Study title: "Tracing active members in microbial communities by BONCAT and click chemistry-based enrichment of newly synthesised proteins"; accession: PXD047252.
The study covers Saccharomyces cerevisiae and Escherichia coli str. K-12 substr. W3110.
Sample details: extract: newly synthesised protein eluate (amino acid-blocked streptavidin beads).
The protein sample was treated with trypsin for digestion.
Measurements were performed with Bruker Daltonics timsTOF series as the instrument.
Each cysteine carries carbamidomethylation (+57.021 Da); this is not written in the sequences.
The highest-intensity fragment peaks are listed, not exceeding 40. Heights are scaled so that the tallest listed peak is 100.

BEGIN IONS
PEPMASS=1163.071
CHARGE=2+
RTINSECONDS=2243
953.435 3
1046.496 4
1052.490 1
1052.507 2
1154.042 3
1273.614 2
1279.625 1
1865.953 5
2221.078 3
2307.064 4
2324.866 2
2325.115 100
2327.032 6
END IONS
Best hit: VGYINDQYVLNPTQDELKES 60%
Precursor neutral mass: 2324.127 Da
Peaks accounted for: parent = 2325.115, y9 = 1046.496, parent-H2O 2+ = 1154.042, b8 = 953.435, y11 = 1273.614, b9 = 1052.507, b11 = 1279.625